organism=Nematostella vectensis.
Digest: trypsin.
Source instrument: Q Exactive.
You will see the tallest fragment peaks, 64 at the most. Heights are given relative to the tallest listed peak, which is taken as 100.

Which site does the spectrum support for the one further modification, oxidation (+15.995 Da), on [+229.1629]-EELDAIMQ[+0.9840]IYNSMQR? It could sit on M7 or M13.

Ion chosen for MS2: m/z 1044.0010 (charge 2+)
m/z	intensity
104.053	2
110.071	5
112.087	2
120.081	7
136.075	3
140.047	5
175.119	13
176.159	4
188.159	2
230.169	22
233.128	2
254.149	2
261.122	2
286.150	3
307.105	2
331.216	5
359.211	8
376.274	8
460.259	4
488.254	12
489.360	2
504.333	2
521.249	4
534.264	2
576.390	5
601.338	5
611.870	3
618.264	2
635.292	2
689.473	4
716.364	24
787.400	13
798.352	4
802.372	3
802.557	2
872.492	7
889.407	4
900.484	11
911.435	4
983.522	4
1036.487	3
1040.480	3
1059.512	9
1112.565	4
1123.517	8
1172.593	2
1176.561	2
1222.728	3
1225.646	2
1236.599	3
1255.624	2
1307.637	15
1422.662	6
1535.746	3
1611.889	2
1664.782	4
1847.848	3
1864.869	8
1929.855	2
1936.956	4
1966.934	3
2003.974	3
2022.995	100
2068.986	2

Agreement with y4 at 521.249, y6 at 798.352 and y7 at 911.435 is found for M7 but not for M13. M7 is the modified position, so the peptide reads [+229.1629]-EELDAIM[+15.9949]Q[+0.9840]IYNSMQR.

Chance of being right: 99%
Annotation:
| m/z | ion |
|---|---|
| 716.36 | b4 |
| 230.17 | intact tag |
| 1307.64 | y11-CH4SO |
| 787.40 | b5 |
| 175.12 | y1 |
| 488.25 | b2 |
| 900.48 | b6 |
| 1123.52 | y9-CH4SO |
| 359.21 | b1 |
| 872.49 | a6 |
| 1422.66 | y12-CH4SO |
| 331.22 | a1 |
| 601.34 | b3 |
| 983.52 | b7-CH4SO |
| 911.44 | y7 |
| 521.25 | y4 |
| 798.35 | y6 |
| 460.26 | a2 |
| 1664.78 | y14-CH4SO |
| 1112.57 | b8-CH4SO |
| 1236.60 | y10-CH4SO |
| 1535.75 | y13-CH4SO |
| 286.15 | y2-NH3 |
| 1040.48 | y8 |
| 136.08 | imm. Y |
| 1225.65 | b9-CH4SO |
| 1176.56 | b8 |
| 112.09 | imm. R-NH3 |
| 618.26 | y5-NH3 |
| 635.29 | y5 |
| 104.05 | imm. M |